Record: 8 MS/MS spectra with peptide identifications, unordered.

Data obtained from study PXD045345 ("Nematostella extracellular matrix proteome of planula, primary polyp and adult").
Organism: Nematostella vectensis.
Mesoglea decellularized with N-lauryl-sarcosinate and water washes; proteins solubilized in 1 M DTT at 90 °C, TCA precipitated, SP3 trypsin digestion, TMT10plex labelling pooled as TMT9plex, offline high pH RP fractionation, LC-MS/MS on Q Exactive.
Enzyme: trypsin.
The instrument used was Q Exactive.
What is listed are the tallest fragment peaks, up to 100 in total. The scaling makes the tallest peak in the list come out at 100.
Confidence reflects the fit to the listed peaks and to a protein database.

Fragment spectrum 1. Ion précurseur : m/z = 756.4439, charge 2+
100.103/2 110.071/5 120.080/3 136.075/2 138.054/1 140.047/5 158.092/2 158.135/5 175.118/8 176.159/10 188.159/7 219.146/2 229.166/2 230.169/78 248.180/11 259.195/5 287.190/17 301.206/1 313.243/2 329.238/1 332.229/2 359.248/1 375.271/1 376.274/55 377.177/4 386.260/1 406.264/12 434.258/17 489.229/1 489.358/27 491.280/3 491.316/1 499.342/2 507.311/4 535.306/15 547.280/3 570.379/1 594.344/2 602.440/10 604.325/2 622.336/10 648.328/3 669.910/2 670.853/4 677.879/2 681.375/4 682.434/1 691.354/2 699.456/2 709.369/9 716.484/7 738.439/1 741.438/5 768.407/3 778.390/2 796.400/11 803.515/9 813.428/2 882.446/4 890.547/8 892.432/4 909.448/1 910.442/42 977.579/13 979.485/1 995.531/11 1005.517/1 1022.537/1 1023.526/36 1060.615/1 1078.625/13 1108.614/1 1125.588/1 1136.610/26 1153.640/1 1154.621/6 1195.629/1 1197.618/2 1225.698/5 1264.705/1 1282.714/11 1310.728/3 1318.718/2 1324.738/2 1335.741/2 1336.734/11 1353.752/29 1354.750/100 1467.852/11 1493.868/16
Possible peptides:
1. [+229.1629]-GFTSSSNIIK[+229.1629], probability 99%
Bond coverage: 9 of 9 | From protein: Coactosin-like protein (NEMVEDRAFT_v1g199483, A7RMX1) | Order not shown by the fragments: none
Marked peaks: 120.08 is Imm-F, 230.17 is whole tag, 259.20 is a1, 287.19 is b1, 359.25 is y1-NH3, 376.27 is y1, 406.26 is a2, 434.26 is b2, 489.36 is y2, 507.31 is a3, 535.31 is b3, 594.34 is a4, 602.44 is y3, 604.33 is b4-H2O, 622.34 is b4, 681.38 is a5, 691.35 is b5-H2O, 699.46 is y4-NH3, 709.37 is b5, 716.48 is y4, 768.41 is a6, 778.39 is b6-H2O, 796.40 is b6, 803.52 is y5, 882.45 is a7, 890.55 is y6, 892.43 is b7-H2O, 910.44 is b7, 977.58 is y7, 995.53 is a8, 1005.52 is b8-H2O, 1023.53 is b8, 1060.62 is y8-H2O, 1078.63 is y8, 1108.61 is a9, 1136.61 is b9, 1225.70 is y9

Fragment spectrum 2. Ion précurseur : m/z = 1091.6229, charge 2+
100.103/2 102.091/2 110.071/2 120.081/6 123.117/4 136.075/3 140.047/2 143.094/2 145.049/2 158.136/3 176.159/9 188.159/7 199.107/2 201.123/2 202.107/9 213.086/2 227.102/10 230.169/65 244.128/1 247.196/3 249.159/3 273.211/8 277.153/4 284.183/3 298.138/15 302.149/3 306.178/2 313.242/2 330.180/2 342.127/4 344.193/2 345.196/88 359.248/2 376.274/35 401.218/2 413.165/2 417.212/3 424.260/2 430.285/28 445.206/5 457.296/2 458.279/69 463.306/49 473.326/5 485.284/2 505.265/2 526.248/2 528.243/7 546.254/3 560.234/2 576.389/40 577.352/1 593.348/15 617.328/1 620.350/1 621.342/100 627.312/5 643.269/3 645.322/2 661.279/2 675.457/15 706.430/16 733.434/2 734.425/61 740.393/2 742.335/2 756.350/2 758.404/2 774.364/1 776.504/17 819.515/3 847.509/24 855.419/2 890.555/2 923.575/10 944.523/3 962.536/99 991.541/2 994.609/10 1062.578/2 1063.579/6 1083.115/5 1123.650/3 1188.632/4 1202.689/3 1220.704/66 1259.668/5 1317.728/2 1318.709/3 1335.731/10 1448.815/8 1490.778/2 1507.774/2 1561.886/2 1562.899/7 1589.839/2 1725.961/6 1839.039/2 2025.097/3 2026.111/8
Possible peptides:
1. [+229.1629]-DIYILDPEAFTVLSK[+229.1629], probability 99%
Bond coverage: 14 of 14 | From protein: BBSome complex member BBS1 (NEMVEDRAFT_v1g186039, A7S5W5) | Order not shown by the fragments: none
Marked peaks: 120.08 is Imm-F, 136.08 is Imm-Y, 199.11 is internal-PE-CO, 201.12 is internal-TV, 213.09 is internal-DP, 227.10 is internal-PE, 230.17 is whole tag, 249.16 is internal-IY-CO, 277.15 is internal-IY, 298.14 is internal-PEA, 342.13 is internal-DPE, 345.20 is b1, 359.25 is y1-NH3, 376.27 is y1, 413.17 is internal-DPEA, 430.29 is a2, 445.21 is internal-PEAF, 458.28 is b2, 463.31 is y2, 505.27 is internal-YILD, 546.25 is internal-PEAFT, 576.39 is y3, 593.35 is a3, 621.34 is b3, 645.32 is internal-PEAFTV, 675.46 is y4, 706.43 is a4, 734.43 is b4, 776.50 is y5, 819.52 is a5, 847.51 is b5, 923.58 is y6, 944.52 is b6-H2O, 962.54 is b6, 994.61 is y7, 1083.12 is precursor-NH3++, 1123.65 is y8, 1188.63 is b8, 1202.69 is y9-H2O, 1220.70 is y9, 1259.67 is b9, 1317.73 is y10-H2O, 1318.71 is y10-NH3, 1335.73 is y10, 1448.82 is y11, 1507.77 is b11, 1561.89 is y12

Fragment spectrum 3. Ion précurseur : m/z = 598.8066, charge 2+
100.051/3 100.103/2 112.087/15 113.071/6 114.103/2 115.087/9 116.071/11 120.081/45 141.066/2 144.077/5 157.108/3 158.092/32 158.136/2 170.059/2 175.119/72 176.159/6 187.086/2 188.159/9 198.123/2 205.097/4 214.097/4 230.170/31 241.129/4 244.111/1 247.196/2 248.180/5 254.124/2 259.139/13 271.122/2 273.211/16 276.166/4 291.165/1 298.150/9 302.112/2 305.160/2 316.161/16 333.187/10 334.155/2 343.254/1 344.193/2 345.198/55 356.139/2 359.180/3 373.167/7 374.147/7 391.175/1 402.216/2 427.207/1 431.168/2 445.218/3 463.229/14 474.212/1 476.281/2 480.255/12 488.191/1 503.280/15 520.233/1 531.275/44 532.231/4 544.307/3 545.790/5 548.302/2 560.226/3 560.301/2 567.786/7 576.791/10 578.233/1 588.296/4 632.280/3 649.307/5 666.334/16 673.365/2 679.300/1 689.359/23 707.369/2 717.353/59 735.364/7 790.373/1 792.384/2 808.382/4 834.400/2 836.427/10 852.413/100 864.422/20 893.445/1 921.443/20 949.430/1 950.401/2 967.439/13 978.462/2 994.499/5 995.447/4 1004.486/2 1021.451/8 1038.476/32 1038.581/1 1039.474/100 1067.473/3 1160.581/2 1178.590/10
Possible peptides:
1. [+229.1629]-DWWFGTR, probability 99%
Bond coverage: 6 of 6 | From protein: Malate dehydrogenase, cytoplasmic (NEMVEDRAFT_v1g185681, A7S4V3) | Order not shown by the fragments: none
Marked peaks: 112.09 is Imm-R-NH3, 120.08 is Imm-F, 157.11 is y1-H2O, 158.09 is y1-NH3, 175.12 is y1, 205.10 is internal-FG, 230.17 is whole tag, 259.14 is y2-NH3, 276.17 is y2, 316.16 is y3-NH3, 333.19 is y3, 334.16 is internal-WF, 345.20 is b1, 373.17 is internal-WW, 391.18 is internal-WFG, 463.23 is y4-NH3, 480.26 is y4, 503.28 is a2, 520.23 is internal-WWF, 531.28 is b2, 649.31 is y5-NH3, 666.33 is y5, 689.36 is a3, 717.35 is b3, 834.40 is y6-H2O, 836.43 is a4, 852.41 is y6, 864.42 is b4, 893.45 is a5, 921.44 is b5, 1004.49 is b6-H2O

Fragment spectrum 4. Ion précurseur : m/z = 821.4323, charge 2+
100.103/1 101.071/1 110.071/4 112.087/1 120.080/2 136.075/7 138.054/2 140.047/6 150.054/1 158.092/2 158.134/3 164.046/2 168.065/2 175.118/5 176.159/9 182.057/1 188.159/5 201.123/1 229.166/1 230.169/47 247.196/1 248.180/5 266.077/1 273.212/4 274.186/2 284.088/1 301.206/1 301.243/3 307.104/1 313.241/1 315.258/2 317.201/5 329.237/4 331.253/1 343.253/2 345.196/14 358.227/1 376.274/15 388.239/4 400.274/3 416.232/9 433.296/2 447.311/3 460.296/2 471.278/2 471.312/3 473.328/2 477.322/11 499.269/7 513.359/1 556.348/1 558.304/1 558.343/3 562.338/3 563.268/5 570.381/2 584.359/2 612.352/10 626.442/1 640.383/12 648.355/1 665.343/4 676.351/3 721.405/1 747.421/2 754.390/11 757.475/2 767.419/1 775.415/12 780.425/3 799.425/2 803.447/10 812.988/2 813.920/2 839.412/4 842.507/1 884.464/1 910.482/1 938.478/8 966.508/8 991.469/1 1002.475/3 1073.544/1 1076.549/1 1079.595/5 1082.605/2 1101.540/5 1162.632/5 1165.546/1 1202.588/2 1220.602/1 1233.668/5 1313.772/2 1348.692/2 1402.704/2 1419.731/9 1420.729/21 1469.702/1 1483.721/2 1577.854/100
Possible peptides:
1. [+229.1629]-DAM[+15.9949]LYYYTK[+229.1629], probability 99%
Bond coverage: 8 of 8 | From protein: Uncharacterized protein (NEMVEDRAFT_v1g91061, A7RRW9) | Order not shown by the fragments: none
Marked peaks: 136.08 is Imm-Y, 230.17 is whole tag, 317.20 is a1, 345.20 is b1, 376.27 is y1, 388.24 is a2, 416.23 is b2, 460.30 is y2-NH3, 477.32 is y2, 499.27 is b3-CH4SO, 563.27 is b3, 612.35 is b4-CH4SO, 640.38 is y3, 648.36 is a4, 676.35 is b4, 775.42 is b5-CH4SO, 803.45 is y4, 839.41 is b5, 938.48 is b6-CH4SO, 966.51 is y5, 1002.48 is b6, 1079.60 is y6, 1101.54 is b7-CH4SO, 1162.63 is y7-CH4SO, 1165.55 is b7, 1202.59 is b8-CH4SO, 1233.67 is y8-CH4SO

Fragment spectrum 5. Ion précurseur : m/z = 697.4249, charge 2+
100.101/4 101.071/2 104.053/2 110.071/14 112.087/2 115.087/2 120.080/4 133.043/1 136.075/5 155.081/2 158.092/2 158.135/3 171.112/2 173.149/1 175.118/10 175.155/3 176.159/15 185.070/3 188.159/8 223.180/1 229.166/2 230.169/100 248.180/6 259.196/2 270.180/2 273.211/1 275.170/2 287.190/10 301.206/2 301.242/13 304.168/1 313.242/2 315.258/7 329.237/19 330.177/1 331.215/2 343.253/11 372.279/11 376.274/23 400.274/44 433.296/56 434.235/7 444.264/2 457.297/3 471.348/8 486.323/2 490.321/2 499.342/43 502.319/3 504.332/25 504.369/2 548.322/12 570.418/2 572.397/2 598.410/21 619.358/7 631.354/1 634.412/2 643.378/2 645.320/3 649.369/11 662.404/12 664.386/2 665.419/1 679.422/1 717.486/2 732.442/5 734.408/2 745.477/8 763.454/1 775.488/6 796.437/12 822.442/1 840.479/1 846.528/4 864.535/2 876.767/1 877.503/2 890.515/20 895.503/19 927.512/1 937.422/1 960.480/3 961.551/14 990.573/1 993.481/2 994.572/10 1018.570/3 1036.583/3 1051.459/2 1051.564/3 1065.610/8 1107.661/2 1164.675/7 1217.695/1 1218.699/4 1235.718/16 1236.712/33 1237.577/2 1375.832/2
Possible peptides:
1. [+229.1629]-VAVVFTDGK[+229.1629], probability 99%
Bond coverage: 8 of 8 | From protein: VWFA domain-containing protein (NEMVEDRAFT_v1g197242, A7RHL3) | Order not shown by the fragments: none
Marked peaks: 120.08 is Imm-F, 171.11 is internal-AV, 230.17 is whole tag, 270.18 is internal-AVV, 301.24 is a1, 329.24 is b1, 372.28 is a2, 376.27 is y1, 400.27 is b2, 433.30 is y2, 471.35 is a3, 499.34 is b3, 548.32 is y3, 570.42 is a4, 598.41 is b4, 631.35 is y4-H2O, 649.37 is y4, 717.49 is a5, 745.48 is b5, 796.44 is y5, 846.53 is b6, 895.50 is y6, 961.55 is b7, 990.57 is a8, 994.57 is y7, 1018.57 is b8, 1065.61 is y8

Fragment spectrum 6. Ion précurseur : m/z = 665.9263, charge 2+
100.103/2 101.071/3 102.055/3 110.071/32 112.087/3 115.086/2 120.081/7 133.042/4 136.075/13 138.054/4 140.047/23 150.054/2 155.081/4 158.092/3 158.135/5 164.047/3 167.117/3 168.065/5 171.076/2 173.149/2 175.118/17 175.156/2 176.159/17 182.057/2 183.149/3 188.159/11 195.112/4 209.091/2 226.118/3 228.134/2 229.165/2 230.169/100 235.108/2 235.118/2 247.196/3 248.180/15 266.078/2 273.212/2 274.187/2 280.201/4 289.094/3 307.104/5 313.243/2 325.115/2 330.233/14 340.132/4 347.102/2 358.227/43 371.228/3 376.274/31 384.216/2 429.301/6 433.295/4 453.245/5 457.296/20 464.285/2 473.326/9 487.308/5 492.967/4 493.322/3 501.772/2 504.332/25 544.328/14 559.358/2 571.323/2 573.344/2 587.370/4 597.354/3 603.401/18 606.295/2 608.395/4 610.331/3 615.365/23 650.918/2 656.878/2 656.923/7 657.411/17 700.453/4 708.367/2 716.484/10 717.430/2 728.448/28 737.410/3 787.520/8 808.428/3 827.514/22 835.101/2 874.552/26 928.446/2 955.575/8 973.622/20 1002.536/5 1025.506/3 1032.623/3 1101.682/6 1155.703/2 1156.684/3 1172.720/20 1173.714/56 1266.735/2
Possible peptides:
1. [+229.1629]-QVSALVQK[+229.1629], probability 99%
Bond coverage: 7 of 7 | From protein: BTB domain-containing protein (NEMVEDRAFT_v1g134786, A7SW32) | Order not shown by the fragments: none
Marked peaks: 101.07 is Imm-Q, 228.13 is internal-VQ, 230.17 is whole tag, 330.23 is a1, 358.23 is b1, 371.23 is internal-VSAL, 376.27 is y1, 429.30 is a2, 457.30 is b2, 504.33 is y2, 544.33 is b3, 587.37 is a4, 597.35 is b4-H2O, 603.40 is y3, 615.37 is b4, 656.92 is precursor-H2O++, 657.41 is precursor-NH3++, 700.45 is a5, 716.48 is y4, 728.45 is b5, 787.52 is y5, 827.51 is b6, 874.55 is y6, 955.58 is b7, 973.62 is y7

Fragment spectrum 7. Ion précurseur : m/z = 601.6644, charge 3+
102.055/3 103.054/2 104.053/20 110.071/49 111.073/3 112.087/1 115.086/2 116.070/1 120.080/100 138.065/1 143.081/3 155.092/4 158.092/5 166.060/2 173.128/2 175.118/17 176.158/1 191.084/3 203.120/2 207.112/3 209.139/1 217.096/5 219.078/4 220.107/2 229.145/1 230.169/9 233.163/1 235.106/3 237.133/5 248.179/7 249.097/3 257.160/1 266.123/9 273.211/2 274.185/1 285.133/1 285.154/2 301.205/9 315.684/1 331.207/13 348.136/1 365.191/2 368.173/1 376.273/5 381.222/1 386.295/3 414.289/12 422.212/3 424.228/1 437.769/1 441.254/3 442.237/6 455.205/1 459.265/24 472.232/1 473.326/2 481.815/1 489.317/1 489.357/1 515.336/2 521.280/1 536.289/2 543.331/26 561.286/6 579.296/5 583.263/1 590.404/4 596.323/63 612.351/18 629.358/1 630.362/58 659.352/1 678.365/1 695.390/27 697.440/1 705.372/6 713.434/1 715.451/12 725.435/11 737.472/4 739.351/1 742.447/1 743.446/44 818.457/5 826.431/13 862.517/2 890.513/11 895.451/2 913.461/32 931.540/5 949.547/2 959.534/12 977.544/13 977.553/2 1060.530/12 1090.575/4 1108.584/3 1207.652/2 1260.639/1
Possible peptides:
1. [+229.1629]-ALESLFSMVHQGVR, probability 99%
Bond coverage: 13 of 13 | From protein: Dynein heavy chain, cytoplasmic (NEMVEDRAFT_v1g241316, A7RXA1) | Order not shown by the fragments: none
Marked peaks: 102.06 is Imm-E, 104.05 is Imm-M, 110.07 is Imm-H, 111.07 is Imm-H M+1, 112.09 is Imm-R-NH3, 120.08 is Imm-F, 158.09 is y1-NH3, 175.12 is y1, 191.08 is internal-SM-CO, 207.11 is internal-FS-CO, 209.14 is internal-VH-CO, 217.10 is internal-FS-H2O, 219.08 is internal-SM, 230.17 is whole tag, 235.11 is internal-FS, 237.13 is internal-VH, 257.16 is y2-NH3, 266.12 is internal-HQ, 273.21 is a1, 274.19 is y2, 285.15 is internal-QGV, 301.21 is b1, 331.21 is y3, 365.19 is internal-VHQ, 368.17 is internal-MVH, 386.30 is a2, 414.29 is b2, 422.21 is internal-VHQG, 441.25 is y4-H2O, 442.24 is y4-NH3, 455.21 is internal-SMVH, 459.27 is y4, 515.34 is a3, 543.33 is b3, 579.30 is y5-NH3, 596.32 is y5, 612.35 is b4-H2O, 630.36 is b4, 678.37 is y6-NH3, 695.39 is y6, 715.45 is a5, 725.44 is b5-H2O, 743.45 is b5, 826.43 is y7, 862.52 is a6, 890.51 is b6, 895.45 is y8-H2O, 913.46 is y8, 949.55 is a7, 959.53 is b7-H2O, 977.55 is b7, 1060.53 is y9, 1090.58 is b8-H2O, 1108.58 is b8, 1207.65 is b9, 1260.64 is y11

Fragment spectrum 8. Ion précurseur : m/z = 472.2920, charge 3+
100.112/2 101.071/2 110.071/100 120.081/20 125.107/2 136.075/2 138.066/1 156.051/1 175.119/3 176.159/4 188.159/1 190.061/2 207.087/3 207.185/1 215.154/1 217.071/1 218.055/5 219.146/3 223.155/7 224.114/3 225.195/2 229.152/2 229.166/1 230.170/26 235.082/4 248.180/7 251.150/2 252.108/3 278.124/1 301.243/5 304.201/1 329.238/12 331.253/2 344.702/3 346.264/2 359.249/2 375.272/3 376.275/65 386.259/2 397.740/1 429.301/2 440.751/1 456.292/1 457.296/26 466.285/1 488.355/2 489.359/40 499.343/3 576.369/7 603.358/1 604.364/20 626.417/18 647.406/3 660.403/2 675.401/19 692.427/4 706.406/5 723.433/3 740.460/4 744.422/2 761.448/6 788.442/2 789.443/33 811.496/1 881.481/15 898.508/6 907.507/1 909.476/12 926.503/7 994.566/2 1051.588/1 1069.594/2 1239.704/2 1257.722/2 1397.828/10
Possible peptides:
1. [+229.1629]-VQFANHIK[+229.1629], probability 99%
Bond coverage: 7 of 7 | From protein: PID domain-containing protein (NEMVEDRAFT_v1g80887, A7RG70) | Order not shown by the fragments: none
Marked peaks: 101.07 is Imm-Q, 110.07 is Imm-H, 120.08 is Imm-F, 223.16 is internal-HI-CO, 224.11 is internal-NH-CO, 230.17 is whole tag, 251.15 is internal-HI, 252.11 is internal-NH, 301.24 is a1, 329.24 is b1, 359.25 is y1-NH3, 376.28 is y1, 397.74 is y5-NH3++, 429.30 is a2, 457.30 is b2, 466.29 is precursor-H2O+++, 489.36 is y2, 576.37 is a3, 604.36 is b3, 626.42 is y3, 647.41 is a4, 675.40 is b4, 723.43 is y4-NH3, 740.46 is y4, 761.45 is a5, 789.44 is b5, 811.50 is y5, 898.51 is a6, 909.48 is b6-NH3, 926.50 is b6, 1069.59 is y7-NH3